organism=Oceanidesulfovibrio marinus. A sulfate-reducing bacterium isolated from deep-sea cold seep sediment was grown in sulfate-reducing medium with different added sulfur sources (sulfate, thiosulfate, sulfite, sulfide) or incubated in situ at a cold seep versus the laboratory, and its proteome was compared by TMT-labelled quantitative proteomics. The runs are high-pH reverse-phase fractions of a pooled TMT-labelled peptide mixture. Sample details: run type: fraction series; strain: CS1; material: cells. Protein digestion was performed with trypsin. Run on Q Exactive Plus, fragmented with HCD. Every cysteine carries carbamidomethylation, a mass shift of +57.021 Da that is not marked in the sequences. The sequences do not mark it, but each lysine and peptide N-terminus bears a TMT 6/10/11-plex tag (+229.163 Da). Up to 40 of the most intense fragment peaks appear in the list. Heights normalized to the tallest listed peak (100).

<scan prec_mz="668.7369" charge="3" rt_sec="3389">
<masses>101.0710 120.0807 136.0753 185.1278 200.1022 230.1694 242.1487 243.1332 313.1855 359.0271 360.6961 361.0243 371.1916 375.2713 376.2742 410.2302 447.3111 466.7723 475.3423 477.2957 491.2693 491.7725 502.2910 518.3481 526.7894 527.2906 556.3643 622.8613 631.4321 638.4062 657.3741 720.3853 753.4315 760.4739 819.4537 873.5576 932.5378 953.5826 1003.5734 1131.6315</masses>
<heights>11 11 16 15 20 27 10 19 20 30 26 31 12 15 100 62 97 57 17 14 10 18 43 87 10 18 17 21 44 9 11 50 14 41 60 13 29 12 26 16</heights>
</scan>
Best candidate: FTNQVLAQLELAAK (very high, 99%)
Modified residues: only the fixed ones | Monoisotopic mass: 2003.1821 Da | Matched intensity: 61% | Protein match: Adenosylhomocysteinase (ahcY, A0A6P1ZNC1) | Protein positions: 409-422 | Species: Oceanidesulfovibrio marinus | Residues whose order the peaks leave open: F1-Q4
Assigned peaks: 101.0710 (Imm-Q) | 120.0807 (Imm-F) | 185.1278 (internal LA) | 200.1022 (internal AQ) | 230.1694 (cleaved tag) | 242.1487 (internal QL) | 243.1332 (internal LE) | 313.1855 (internal LAQ) | 371.1916 (internal QLE) | 376.2742 (y1) | 447.3111 (y2) | 518.3481 (y3) | 631.4321 (y4) | 720.3853 (b4) | 760.4739 (y5) | 819.4537 (b5) | 873.5576 (y6) | 932.5378 (b6) | 1003.5734 (b7) | 1131.6315 (b8)